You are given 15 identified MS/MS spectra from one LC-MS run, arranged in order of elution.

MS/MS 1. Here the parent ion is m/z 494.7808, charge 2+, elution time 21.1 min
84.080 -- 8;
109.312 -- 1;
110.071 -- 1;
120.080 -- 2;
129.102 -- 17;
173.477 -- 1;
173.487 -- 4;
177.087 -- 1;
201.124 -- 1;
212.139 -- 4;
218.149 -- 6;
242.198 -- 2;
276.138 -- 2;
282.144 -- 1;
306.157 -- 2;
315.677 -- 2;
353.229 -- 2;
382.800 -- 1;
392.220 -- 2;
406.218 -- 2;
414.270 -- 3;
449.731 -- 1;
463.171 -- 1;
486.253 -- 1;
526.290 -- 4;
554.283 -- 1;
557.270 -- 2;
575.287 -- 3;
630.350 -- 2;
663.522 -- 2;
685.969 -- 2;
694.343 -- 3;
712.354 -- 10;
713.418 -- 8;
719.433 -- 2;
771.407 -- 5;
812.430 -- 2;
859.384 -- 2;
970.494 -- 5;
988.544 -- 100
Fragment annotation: y2 +KA at 218.149, y4 +PV at 414.270, y7 +PTT at 713.418, b2 +KM[Oxidation] at 276.138, b5 +PTT at 575.287, b7 +PV at 771.407, y2-NH3 at 201.124, b2-CH4SO at 212.139, b5-H2O at 557.270, prec at 988.544, imm K-NH3 at 84.080
Likeliest peptide: KM[Oxidation]PTTPVKA
Reliability: 90%
Runners-up: -
Formula: C43H77N11O13S
Share of listed intensity explained: 64%
Taxon: Homo sapiens

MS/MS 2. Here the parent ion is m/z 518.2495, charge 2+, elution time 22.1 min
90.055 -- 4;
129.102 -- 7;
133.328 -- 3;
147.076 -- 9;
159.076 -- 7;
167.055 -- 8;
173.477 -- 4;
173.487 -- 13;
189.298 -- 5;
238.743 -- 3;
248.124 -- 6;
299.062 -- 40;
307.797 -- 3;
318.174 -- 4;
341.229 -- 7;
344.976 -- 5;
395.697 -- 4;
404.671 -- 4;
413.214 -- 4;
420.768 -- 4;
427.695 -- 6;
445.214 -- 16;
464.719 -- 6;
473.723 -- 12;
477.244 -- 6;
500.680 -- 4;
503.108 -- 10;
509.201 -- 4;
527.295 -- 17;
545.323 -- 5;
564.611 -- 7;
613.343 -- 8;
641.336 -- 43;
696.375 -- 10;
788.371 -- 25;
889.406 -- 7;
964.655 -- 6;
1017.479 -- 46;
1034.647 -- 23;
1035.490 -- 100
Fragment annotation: y1 +A at 90.055, y2 +G at 147.076, y3 +T at 248.124, y5 +NM[Oxidation] at 509.201, b3 +RLA at 341.229, b5 +GE at 527.295, b6 +N at 641.336, b7 +M[Oxidation] at 788.371, b8^2 +T at 445.214, b9^2 +G at 473.723, b9-H2O^2 at 464.719, a6 at 613.343, prec at 1035.490
Likeliest peptide: RLAGENM[Oxidation]TGA
Reliability: 99%
Runners-up: -
Formula: C40H70N14O16S
Share of listed intensity explained: 51%
Taxon: Homo sapiens

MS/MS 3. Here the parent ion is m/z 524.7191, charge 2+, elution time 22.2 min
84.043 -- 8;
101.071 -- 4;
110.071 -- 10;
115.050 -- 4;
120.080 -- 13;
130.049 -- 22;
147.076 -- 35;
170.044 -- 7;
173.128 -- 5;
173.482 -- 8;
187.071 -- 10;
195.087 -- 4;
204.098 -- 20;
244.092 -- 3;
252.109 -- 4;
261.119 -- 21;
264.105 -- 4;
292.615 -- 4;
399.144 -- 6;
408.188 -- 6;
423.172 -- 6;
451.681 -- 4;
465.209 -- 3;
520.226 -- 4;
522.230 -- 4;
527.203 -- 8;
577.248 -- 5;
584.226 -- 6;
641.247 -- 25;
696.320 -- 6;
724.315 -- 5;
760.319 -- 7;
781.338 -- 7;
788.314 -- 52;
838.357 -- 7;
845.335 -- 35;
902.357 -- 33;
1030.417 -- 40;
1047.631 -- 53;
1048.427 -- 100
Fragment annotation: y1 +Q at 147.076, y2 +G at 204.098, y3 +G at 261.119, y4 +F at 408.188, y5 +G at 465.209, y6 +G at 522.230, b2 +HG at 195.087, b3 +G at 252.109, b4 +M[Oxidation] at 399.144, b5 +Q at 527.203, b5^2 at 264.105, b6 +G at 584.226, b6^2 at 292.615, b7 +G at 641.247, b8 +F at 788.314, b9 +G at 845.335, b9^2 at 423.172, b10 +G at 902.357, b10^2 at 451.681, y1-NH3 at 130.049, y2-NH3 at 187.071, y3-NH3 at 244.092, b6-CH4SO at 520.226, b7-CH4SO at 577.248, b8-CH4SO at 724.315, b9-CH4SO at 781.338, b10-CH4SO at 838.357, a8 at 760.319, prec at 1048.427, GG internal at 115.050, imm Q-NH3 at 84.043, imm Q at 101.071, imm H at 110.071, imm F at 120.080
Likeliest peptide: HGGM[Oxidation]QGGFGGQ
Reliability: 99%
Runners-up: -
Formula: C42H61N15O15S
Share of listed intensity explained: 81%
Taxon: Homo sapiens

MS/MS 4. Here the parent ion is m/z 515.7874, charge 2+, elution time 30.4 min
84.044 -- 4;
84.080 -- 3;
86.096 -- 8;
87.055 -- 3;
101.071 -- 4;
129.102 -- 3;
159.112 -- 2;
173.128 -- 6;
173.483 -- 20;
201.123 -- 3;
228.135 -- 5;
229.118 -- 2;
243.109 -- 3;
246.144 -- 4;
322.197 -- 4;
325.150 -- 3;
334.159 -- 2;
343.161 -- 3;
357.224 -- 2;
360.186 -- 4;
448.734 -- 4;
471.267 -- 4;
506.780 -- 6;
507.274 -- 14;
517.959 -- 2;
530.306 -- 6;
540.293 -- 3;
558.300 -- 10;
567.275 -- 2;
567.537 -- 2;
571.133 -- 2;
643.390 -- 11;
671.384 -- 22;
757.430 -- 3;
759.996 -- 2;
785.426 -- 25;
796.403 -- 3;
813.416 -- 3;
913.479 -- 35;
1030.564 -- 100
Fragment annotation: y2 +QV at 246.144, y3 +N at 360.186, b2 +TV at 201.123, b3 +R at 357.224, b4 +N at 471.267, b5 +S at 558.300, b6 +I at 671.384, b7 +N at 785.426, b8 +Q at 913.479, y2-H2O at 228.135, y2-NH3 at 229.118, y3-NH3 at 343.161, y7-NH3 at 813.416, b5-H2O at 540.293, b8-NH3^2 at 448.734, a2 at 173.128, a5 at 530.306, a6 at 643.390, a7 at 757.430, prec-H2O^2 at 506.780, prec-NH3^2 at 507.274, prec at 1030.564, NQ internal at 243.109, imm Q-NH3 at 84.044, imm L/I at 86.096, imm N at 87.055, imm Q at 101.071
Likeliest peptide: TVRNSINQV
Reliability: 99%
Runners-up: -
Formula: C42H75N15O15
Share of listed intensity explained: 86%
Taxon: Homo sapiens

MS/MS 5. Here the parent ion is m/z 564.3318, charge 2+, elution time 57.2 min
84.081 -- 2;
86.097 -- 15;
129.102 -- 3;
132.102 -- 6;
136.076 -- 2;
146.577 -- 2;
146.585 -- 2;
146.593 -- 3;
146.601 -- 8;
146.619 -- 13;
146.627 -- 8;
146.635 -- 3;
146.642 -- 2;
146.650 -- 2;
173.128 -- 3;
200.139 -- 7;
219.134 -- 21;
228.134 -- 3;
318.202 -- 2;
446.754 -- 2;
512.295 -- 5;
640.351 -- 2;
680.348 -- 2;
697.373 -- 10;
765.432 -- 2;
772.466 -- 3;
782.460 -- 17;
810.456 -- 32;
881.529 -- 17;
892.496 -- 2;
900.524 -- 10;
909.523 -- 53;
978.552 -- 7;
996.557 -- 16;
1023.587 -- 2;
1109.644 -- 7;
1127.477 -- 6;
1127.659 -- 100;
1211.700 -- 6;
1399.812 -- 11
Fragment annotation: y1 +L at 132.102, y2 +S at 219.134, y3 +V at 318.202, y7 at 772.466, y8 +Q at 900.524, b2 +NL at 228.134, b4 +QR at 512.295, b5 +Q at 640.351, b6 +G at 697.373, b7 +L at 810.456, b8 +V at 909.523, b9 +S at 996.557, b6-NH3 at 680.348, b8-NH3 at 892.496, b8-NH3^2 at 446.754, b9-H2O at 978.552, a2 at 200.139, a7 at 782.460, a8 at 881.529, prec at 1127.659, imm L/I at 86.097
Likeliest peptide: NLQRQGLVSL
Reliability: 99%
Runners-up: -
Formula: C48H86N16O15
Share of listed intensity explained: 79%
Taxon: Homo sapiens

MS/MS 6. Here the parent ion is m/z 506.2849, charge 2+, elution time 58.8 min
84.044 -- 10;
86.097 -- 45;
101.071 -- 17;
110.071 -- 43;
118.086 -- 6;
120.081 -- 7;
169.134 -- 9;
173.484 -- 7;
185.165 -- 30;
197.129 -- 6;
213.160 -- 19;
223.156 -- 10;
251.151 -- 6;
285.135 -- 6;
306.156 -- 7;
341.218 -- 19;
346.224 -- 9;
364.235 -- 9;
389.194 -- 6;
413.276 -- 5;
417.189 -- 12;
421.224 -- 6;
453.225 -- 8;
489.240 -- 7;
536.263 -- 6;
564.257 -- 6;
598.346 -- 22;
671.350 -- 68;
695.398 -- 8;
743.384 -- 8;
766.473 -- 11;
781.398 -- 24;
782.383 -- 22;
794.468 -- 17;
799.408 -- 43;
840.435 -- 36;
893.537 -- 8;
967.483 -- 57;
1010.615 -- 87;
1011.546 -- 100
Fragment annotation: y1 +V at 118.086, y6 at 671.350, y7 +Q at 799.408, b2 +VL at 213.160, b3 +Q at 341.218, y7-H2O at 781.398, y7-NH3 at 782.383, a2 at 185.165, PAH internal at 306.156, PAHF internal at 453.225, imm Q-NH3 at 84.044, imm L/I at 86.097, imm Q at 101.071, imm H at 110.071, imm F at 120.081
Likeliest peptide: VLQPAHFTV
Reliability: 90%
Runners-up: -
Formula: C48H74N12O12
Share of listed intensity explained: 44%
Taxon: Homo sapiens
Probably co-isolated: HILPHPVVV, 2+, precursor 505.81. Ions: b2 at 251.151, b3 at 364.235, y4 at 413.276, b5 at 598.346, b6 at 695.398, b7 at 794.468, b8 at 893.537

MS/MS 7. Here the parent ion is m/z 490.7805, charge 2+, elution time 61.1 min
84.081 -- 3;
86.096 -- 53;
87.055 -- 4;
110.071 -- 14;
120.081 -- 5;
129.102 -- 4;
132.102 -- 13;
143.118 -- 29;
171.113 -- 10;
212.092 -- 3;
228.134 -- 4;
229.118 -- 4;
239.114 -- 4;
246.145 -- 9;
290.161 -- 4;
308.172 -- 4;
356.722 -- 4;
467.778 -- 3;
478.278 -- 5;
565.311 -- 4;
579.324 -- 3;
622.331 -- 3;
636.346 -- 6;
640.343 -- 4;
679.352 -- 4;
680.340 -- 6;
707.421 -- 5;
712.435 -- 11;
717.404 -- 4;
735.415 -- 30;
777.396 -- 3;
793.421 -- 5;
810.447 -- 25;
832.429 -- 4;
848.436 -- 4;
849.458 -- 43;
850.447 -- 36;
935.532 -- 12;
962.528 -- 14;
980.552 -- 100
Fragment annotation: y1 +L at 132.102, y2 +N at 246.145, y6 at 640.343, y8 +GI at 810.447, b2 +GL at 171.113, b3 +G at 228.134, b5 +IH at 478.278, b6 +T at 579.324, b7 +G at 636.346, b8 +V at 735.415, b9 +N at 849.458, y2-NH3 at 229.118, y6-H2O at 622.331, y8-NH3 at 793.421, b8-H2O at 717.404, b9-NH3 at 832.429, a2 at 143.118, a8 at 707.421, prec at 980.552, HT internal at 239.114, GIH internal at 308.172, imm L/I at 86.096, imm N at 87.055, imm H at 110.071
Likeliest peptide: GLGIHTGVNL
Reliability: 99%
Runners-up: -
Formula: C43H73N13O13
Share of listed intensity explained: 76%
Taxon: Homo sapiens

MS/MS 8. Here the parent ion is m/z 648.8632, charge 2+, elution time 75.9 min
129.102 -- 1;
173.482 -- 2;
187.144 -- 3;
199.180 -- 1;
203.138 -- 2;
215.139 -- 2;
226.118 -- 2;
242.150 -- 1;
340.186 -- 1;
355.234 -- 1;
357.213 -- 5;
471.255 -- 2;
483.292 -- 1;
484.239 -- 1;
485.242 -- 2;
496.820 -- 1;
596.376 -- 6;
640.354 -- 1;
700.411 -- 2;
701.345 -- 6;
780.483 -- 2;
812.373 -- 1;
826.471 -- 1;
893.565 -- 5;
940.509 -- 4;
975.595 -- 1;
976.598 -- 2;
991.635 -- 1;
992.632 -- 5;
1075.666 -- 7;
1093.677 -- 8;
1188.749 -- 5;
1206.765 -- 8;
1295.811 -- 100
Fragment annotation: y3 +PQL at 357.213, y4 +N at 471.255, y6 +TE at 701.345, b3 +LLQ at 355.234, b4 +Q at 483.292, b5 +I at 596.376, b7 +TE at 826.471, b8 +N at 940.509, y2-H2O at 242.150, y3-NH3 at 340.186, a2 at 199.180
Likeliest peptide: LLQQITENPQL
Reliability: 90%
Runners-up: -
Formula: C57H97N15O19
Share of listed intensity explained: 15%

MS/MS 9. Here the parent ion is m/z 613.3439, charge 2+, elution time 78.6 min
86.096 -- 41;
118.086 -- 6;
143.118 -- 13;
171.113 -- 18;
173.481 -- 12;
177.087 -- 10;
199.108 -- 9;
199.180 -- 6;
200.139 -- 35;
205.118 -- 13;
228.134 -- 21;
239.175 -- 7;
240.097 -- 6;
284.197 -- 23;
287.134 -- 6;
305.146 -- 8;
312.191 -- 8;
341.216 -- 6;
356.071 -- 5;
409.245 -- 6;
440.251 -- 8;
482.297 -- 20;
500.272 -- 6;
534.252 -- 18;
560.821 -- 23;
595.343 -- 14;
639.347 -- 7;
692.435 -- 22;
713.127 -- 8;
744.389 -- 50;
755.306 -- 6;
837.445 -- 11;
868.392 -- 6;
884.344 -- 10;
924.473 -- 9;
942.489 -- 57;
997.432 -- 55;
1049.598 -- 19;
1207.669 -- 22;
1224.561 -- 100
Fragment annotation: y2 +AS at 177.087, y3 +Q at 305.146, y5 +TQ at 534.252, y7 +PI at 744.389, y9 +PT at 942.489, b2 +GL at 171.113, b3 +L at 284.197, b5 +PT at 482.297, b7 +PI at 692.435, b10 +TQQ at 1049.598, y3-H2O at 287.134, y9-H2O at 924.473, a2 at 143.118, PT internal at 199.108, LPT internal at 312.191, LPTP internal at 409.245, PITQ internal at 440.251, PITQQA internal at 639.347, imm L/I at 86.096
Likeliest peptide: GLLPTPITQQAS
Reliability: 99%
Runners-up: -
Formula: C54H92N14O18
Share of listed intensity explained: 48%
Taxon: Homo sapiens

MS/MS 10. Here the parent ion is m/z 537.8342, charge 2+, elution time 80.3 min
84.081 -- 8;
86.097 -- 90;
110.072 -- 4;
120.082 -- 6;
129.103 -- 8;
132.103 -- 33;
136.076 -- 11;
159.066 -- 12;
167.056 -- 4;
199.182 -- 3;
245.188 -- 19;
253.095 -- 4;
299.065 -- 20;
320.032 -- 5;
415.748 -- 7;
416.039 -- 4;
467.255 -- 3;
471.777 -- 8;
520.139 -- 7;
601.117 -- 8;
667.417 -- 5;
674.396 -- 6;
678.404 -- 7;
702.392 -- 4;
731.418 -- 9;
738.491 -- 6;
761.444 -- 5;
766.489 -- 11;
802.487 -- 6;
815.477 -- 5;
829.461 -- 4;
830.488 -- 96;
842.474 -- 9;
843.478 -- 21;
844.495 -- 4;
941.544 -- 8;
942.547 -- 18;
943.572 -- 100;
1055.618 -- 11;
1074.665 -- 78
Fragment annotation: y1 +L at 132.103, y2 +L at 245.188, b6 at 674.396, b7 +G at 731.418, b8 +V at 830.488, b8^2 at 415.748, b9 +L at 943.572, y8-H2O at 815.477, b7-CH4SO at 667.417, b8-CH4SO at 766.489, a8 at 802.487, prec at 1074.665, imm K-NH3 at 84.081, imm L/I at 86.097
Likeliest peptide: KLAM[Oxidation]LTGVLL
Reliability: 90%
Runners-up: -
Formula: C49H91N11O13S
Share of listed intensity explained: 70%
Taxon: Homo sapiens

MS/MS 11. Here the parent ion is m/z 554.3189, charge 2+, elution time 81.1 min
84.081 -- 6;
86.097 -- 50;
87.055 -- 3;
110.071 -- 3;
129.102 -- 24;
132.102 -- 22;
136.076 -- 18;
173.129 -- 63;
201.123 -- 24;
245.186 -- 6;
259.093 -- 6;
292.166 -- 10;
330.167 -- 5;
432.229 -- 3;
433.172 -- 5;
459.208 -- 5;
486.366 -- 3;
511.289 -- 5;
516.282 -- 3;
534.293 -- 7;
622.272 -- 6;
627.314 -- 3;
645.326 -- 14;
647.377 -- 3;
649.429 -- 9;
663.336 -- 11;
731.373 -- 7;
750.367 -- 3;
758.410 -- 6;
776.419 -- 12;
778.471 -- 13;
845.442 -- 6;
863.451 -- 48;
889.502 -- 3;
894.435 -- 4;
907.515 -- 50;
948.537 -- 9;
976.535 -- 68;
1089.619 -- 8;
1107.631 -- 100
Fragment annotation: y1 +L at 132.102, y2 +I at 245.186, y4 +KL at 486.366, y5 +Y at 649.429, y6 +E at 778.471, y7 +E at 907.515, b2 +SL at 201.123, b3 +E at 330.167, b4 +E at 459.208, b5 +Y at 622.272, b6 +K at 750.367, b7 +L at 863.451, b7^2 at 432.229, b8 +I at 976.535, y7-H2O at 889.502, b7-H2O at 845.442, a2 at 173.129, a8 at 948.537, prec at 1107.631, EE internal at 259.093, YK internal at 292.166, EYKL internal at 534.293, imm K-NH3 at 84.081, imm L/I at 86.097, imm Y at 136.076
Likeliest peptide: SLEEYKLIL
Reliability: 99%
Runners-up: -
Formula: C52H86N10O16
Share of listed intensity explained: 83%
Taxon: Homo sapiens

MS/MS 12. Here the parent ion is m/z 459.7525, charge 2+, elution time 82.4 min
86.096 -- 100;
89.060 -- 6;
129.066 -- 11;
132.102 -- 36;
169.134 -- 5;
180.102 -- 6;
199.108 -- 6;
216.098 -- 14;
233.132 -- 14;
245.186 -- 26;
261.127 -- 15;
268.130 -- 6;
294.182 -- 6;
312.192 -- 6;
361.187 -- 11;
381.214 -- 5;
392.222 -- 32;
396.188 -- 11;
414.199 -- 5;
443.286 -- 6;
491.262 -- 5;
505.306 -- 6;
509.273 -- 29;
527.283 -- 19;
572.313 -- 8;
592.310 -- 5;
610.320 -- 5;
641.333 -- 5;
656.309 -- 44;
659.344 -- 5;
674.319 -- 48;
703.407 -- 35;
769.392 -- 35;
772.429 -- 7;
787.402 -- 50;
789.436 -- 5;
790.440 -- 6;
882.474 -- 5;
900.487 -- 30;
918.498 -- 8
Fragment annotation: y1 +L at 132.102, y2 +L at 245.186, y3 +M[Oxidation] at 392.222, y4 +I at 505.306, y6 +PT at 703.407, y7 +S at 790.440, b2 +AG at 129.066, b3 +S at 216.098, b5 +PT at 414.199, b6 +I at 527.283, b7 +M[Oxidation] at 674.319, b8 +L at 787.402, y7-H2O at 772.429, b5-H2O at 396.188, b6-H2O at 509.273, b7-CH4SO at 610.320, b7-H2O at 656.309, b8-H2O at 769.392, prec at 918.498, PT internal at 199.108, IM[Oxidation]-CO internal at 233.132, IM[Oxidation] internal at 261.127, PTI-H2O internal at 294.182, PTI internal at 312.192, PTIM[Oxidation]L internal at 572.313, imm L/I at 86.096
Likeliest peptide: AGSPTIM[Oxidation]LL
Reliability: 99%
Runners-up: -
Formula: C40H71N9O13S
Share of listed intensity explained: 85%
Taxon: Homo sapiens

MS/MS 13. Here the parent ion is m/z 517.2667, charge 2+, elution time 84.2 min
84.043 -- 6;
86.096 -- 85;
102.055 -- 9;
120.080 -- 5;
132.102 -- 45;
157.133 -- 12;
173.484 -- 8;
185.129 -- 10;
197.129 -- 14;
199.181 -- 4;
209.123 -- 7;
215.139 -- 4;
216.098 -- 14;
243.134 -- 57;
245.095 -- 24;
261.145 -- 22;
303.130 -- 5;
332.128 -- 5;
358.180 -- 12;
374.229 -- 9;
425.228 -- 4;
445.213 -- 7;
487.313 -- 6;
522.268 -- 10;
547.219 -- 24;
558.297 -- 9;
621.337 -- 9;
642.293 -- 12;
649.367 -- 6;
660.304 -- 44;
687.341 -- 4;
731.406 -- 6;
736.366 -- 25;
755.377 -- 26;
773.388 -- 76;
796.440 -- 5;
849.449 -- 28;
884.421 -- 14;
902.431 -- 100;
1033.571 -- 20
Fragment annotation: y1 +L at 132.102, y2 +E at 261.145, y3 +L at 374.229, y4 +L at 487.313, y6 +PM[Oxidation] at 731.406, b2 +SQ at 216.098, b3 +S at 303.130, b5 +PM[Oxidation] at 547.219, b6 +L at 660.304, b7 +L at 773.388, b8 +E at 902.431, y2-H2O at 243.134, b6-H2O at 642.293, b7-H2O at 755.377, b8-H2O at 884.421, PM[Oxidation] internal at 245.095, SPM[Oxidation] internal at 332.128, PM[Oxidation]L internal at 358.180, SPM[Oxidation]L internal at 445.213, imm L/I at 86.096, imm E at 102.055
Likeliest peptide: SQSPM[Oxidation]LLEL
Reliability: 99%
Runners-up: -
Formula: C44H76N10O16S
Share of listed intensity explained: 76%
Taxon: Homo sapiens

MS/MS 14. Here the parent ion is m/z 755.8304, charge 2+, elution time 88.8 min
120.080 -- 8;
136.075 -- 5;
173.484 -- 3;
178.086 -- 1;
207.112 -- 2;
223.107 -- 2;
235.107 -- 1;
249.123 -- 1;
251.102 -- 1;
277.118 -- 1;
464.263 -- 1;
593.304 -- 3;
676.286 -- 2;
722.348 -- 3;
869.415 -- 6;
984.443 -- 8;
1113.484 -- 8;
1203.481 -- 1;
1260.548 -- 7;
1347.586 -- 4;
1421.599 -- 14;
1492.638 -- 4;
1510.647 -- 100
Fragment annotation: y4 at 464.263, y5 +E at 593.304, y6 +E at 722.348, y7 +F at 869.415, y8 +D at 984.443, y9 +E at 1113.484, y10 +F at 1260.548, y11 +S at 1347.586, b2 +YS at 251.102, b11 at 1421.599, a2 at 223.107, prec at 1510.647, imm F at 120.080, imm Y at 136.075
Likeliest peptide: YSFEDFEERFAA
Reliability: 99%
Runners-up: -
Formula: C70H91N15O23
Share of listed intensity explained: 91%
Taxon: Homo sapiens

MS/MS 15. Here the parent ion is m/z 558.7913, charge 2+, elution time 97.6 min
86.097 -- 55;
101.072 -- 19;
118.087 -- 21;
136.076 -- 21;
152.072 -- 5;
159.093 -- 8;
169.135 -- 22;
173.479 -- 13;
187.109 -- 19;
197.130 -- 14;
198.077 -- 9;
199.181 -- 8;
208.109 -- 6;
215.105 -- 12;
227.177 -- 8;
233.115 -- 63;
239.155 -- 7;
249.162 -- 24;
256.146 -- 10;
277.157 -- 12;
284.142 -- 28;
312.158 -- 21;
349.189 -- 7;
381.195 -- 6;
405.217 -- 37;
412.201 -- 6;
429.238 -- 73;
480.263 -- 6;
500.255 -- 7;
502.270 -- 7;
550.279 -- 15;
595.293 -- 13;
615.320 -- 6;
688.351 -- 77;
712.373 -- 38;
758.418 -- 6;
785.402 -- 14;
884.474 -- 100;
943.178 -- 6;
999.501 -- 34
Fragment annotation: y1 +V at 118.087, y2 +D at 233.115, y4 +PV at 429.238, y5 +W at 615.320, y6 +P at 712.373, b2 +YL at 277.157, b3 +Q at 405.217, b4 +P at 502.270, b5 +W at 688.351, b6 +P at 785.402, b7 +V at 884.474, b8 +D at 999.501, y2-H2O at 215.105, a2 at 249.162, prec-NH3^2 at 550.279, PV-CO internal at 169.135, PV internal at 197.130, PW-CO internal at 256.146, PW internal at 284.142, PVD internal at 312.158, PWP internal at 381.195, QPW internal at 412.201, PWPV internal at 480.263, PWPVD internal at 595.293, imm L/I at 86.097, imm Q at 101.072, imm Y at 136.076, imm W at 159.093
Likeliest peptide: YLQPWPVDV
Reliability: 99%
Runners-up: -
Formula: C55H77N11O14
Share of listed intensity explained: 88%
Taxon: Homo sapiens

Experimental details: The sample comes from Homo sapiens. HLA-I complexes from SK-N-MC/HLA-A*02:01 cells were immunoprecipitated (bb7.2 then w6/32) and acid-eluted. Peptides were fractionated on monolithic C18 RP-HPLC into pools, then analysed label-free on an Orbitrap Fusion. Experimental condition: run type: fraction series; strain: SK-N-MC expressing HLA-A*02:01; material: cells; health: Ewing sarcoma; treatment: untreated; extract: HLA class I peptides (bb7.2 immunoprecipitation); fraction: 1. Digestion protocol: none (no protease). The mass spectrometer used for acquisition was Orbitrap Fusion.